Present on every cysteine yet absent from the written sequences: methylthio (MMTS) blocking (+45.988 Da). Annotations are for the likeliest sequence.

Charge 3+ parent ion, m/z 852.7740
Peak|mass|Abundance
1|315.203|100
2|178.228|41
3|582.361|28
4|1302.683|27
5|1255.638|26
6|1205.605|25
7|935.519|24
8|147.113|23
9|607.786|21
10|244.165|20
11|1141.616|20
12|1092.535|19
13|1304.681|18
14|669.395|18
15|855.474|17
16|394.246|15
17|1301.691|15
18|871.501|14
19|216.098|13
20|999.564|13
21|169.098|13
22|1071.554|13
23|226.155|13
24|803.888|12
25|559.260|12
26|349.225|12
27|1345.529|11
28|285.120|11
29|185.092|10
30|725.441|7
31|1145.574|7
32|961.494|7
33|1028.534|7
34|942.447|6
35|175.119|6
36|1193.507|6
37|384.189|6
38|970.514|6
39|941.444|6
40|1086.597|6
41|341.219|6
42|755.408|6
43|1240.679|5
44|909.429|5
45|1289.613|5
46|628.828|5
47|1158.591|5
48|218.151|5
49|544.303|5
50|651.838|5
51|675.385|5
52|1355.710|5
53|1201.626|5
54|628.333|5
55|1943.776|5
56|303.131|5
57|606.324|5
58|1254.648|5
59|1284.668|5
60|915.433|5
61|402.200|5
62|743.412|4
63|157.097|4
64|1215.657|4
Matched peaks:
315.203	y3+
582.361	y6+
1255.638	y12+
1205.605	b24++
147.113	y1+
669.395	y7+
855.474	y8+
394.246	b4+
1301.691	b13+
871.501	b9+
216.098	int. QS
999.564	b10+
169.098	int. PA
1071.554	y10+
226.155	b2+
285.120	int. SQS-H2O
185.092	int. PS
970.514	y9+
1086.597	b11+
755.408	b8-NH3+
1158.591	y11+
218.151	y2+
675.385	b7+
303.131	int. SQS
606.324	int. PPSPVQ
1284.668	b13-NH3+
157.097	int. PS-CO
Suggested sequence: KPPAPPSPVQSQSPSTN[+0.9840]WSPAVPAK - almost certain
Mass error: -0.7 ppm
Backbone bonds with an ion: 16 of 24
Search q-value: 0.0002
From protein: Serine/arginine repetitive matrix protein 1 (Srrm1, Q52KI8)
Position in protein: 804-828

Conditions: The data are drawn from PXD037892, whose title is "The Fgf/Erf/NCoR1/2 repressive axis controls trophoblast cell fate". Derived from Mus musculus. Recorded for this sample: strain: TSGFP trophoblast stem cell line; material: trophoblast stem cells; genotype: Tbl1x-3xFlag overexpression; treatment: PD0325901; dose: 3 µM; extract: anti-FLAG co-immunoprecipitation of nuclear extract, on-bead digest; method: Orbitrap Fusion Lumos. The enzyme used for digestion was trypsin. The spectra were recorded with HCD fragmentation.